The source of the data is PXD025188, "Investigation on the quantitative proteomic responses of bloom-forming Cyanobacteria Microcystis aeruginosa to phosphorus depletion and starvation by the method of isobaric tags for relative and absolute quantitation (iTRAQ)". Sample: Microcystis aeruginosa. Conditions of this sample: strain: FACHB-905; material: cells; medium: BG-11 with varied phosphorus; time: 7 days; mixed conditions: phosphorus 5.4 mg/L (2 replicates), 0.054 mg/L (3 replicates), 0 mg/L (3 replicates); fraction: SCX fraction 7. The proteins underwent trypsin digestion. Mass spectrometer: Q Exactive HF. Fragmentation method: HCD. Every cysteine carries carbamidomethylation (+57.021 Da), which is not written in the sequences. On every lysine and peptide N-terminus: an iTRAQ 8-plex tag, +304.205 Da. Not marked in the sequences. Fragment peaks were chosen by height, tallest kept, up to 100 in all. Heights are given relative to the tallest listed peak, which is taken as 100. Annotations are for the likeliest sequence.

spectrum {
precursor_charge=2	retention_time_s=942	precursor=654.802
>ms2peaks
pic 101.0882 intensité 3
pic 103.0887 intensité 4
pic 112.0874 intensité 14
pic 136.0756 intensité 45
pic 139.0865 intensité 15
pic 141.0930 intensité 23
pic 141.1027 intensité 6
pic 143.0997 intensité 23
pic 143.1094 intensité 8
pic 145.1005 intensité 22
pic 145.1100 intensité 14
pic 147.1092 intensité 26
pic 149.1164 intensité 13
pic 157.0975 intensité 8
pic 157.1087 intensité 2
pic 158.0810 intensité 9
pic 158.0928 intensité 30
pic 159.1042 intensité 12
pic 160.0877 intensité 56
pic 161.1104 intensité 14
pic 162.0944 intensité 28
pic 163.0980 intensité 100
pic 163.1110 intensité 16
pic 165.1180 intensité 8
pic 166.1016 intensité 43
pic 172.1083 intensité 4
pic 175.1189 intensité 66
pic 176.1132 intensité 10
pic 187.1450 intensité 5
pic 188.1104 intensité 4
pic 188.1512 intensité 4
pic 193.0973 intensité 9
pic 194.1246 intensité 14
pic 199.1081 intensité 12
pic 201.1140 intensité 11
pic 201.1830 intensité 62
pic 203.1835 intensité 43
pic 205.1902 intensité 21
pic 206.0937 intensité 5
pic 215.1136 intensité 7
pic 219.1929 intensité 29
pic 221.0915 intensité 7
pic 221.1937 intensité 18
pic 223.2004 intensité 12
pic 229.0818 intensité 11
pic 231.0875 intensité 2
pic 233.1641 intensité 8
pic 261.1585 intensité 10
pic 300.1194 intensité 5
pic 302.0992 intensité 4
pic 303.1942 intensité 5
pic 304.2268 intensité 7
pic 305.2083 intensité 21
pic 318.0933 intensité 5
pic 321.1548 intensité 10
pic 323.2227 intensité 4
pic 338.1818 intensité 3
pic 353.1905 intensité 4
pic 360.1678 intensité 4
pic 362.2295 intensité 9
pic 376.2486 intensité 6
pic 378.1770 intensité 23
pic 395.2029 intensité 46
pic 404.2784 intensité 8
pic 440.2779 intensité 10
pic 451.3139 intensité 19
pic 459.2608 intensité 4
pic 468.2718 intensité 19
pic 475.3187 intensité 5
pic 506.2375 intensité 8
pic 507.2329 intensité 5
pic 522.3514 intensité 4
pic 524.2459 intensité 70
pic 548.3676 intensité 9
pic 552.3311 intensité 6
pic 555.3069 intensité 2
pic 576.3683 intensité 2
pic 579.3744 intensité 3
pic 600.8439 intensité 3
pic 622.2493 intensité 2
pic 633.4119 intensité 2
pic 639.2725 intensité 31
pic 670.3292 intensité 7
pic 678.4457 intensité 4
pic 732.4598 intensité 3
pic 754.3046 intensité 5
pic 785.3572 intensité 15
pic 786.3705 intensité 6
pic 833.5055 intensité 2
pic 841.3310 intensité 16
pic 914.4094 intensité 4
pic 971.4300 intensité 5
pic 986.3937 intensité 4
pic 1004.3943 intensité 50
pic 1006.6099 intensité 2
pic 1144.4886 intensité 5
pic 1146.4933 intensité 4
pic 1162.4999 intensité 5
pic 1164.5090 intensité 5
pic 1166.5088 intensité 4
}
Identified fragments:
y1 175.1189
y2 338.1818
y3 395.2029
y4 524.2459
y5 639.2725
y6 754.3046
y7 841.3310
b1 468.2718
b2 555.3069
b3 670.3292
b4 785.3572
b5 914.4094
b6 971.4300
y1-H2O 157.1087
y1-NH3 158.0928
y2-NH3 321.1548
y3-NH3 378.1770
y4-H2O 506.2375
y5-NH3 622.2493
a1 440.2779
internal DEG 302.0992
internal SDD 318.0933
imm R-NH3 112.0874
imm Y 136.0756
Candidates, best first:
1) YSDDEGYR (prob. 0.99)
PTMs: only the fixed ones
Molecular formula: C49[13C]7H81N14[15N]O21
Bond coverage: 7 of 7
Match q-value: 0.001
Protein: Transcription antitermination protein NusB (nusB, B0JGZ3)
Position in protein: 186-193
Protein's organism: Microcystis aeruginosa
Measured neutral mass: 1307.589 Da